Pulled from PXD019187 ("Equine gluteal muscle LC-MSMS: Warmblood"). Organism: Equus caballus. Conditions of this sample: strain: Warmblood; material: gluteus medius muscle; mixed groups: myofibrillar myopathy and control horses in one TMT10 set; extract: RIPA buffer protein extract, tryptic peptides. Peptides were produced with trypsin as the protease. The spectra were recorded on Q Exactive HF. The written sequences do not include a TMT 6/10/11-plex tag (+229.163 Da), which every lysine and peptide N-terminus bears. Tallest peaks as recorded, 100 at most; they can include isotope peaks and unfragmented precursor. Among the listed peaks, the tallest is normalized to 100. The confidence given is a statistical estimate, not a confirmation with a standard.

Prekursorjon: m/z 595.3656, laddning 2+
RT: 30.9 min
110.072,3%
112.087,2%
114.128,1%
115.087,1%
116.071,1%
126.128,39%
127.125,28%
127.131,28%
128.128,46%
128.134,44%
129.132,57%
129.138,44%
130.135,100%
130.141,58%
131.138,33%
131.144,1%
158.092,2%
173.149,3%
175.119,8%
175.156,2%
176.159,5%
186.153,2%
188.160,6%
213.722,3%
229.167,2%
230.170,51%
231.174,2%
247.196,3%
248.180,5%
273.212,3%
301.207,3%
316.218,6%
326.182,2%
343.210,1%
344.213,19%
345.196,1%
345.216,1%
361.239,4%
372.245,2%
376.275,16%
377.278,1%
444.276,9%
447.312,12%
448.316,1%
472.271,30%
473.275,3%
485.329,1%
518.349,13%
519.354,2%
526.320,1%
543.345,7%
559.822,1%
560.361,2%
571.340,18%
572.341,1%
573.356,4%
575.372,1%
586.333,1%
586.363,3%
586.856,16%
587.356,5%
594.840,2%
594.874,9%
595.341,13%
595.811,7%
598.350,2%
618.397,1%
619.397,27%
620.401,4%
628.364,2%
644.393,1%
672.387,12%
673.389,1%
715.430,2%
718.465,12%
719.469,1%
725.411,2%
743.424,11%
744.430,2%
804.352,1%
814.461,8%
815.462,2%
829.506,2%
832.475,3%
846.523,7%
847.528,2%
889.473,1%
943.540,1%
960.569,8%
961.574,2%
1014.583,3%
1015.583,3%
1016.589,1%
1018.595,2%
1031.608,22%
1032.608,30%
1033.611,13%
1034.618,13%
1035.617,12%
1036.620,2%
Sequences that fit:
1. NQVTAAK (near certain, 99%)
Modifications: only the fixed ones
Molecular formula: C46[13C]8H94N12[15N]2O15
Cleavages seen: 6 of 6
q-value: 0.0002
Source protein: Dihydrolipoyl dehydrogenase (DLD, F6U3F1)
Neutral mass: 1188.717 Da
Residues whose order the peaks leave open: none
Marked peaks:
y1: 376.28
y2: 447.31
y3: 518.35
y4: 619.40
y5: 718.47
y6: 846.52
b1: 344.21
b2: 472.27
b3: 571.34
b4: 672.39
b5: 743.42
b6: 814.46
b5-18: 725.41
a1: 316.22
a2: 444.28
a3: 543.35
a4: 644.39
a5: 715.43
precursor-18^2: 586.36
precursor-17^2: 586.86
tag ion: 230.17
tag reporter: 126.13
tag reporter: 127.13
tag reporter: 127.13
tag reporter: 128.13
tag reporter: 128.13
tag reporter: 129.13
tag reporter: 129.14
tag reporter: 130.14
tag reporter: 130.14
tag reporter: 131.14
tag reporter: 131.14
tag ion iso1: 231.17
b1 iso1: 345.22
y1 iso1: 377.28
y2 iso1: 448.32
b2 iso1: 473.28
y3 iso1: 519.35
b3 iso1: 572.34
precursor-17^2 iso1: 587.36
y4 iso1: 620.40
b4 iso1: 673.39
y5 iso1: 719.47
b5 iso1: 744.43
b6 iso1: 815.46
y6 iso1: 847.53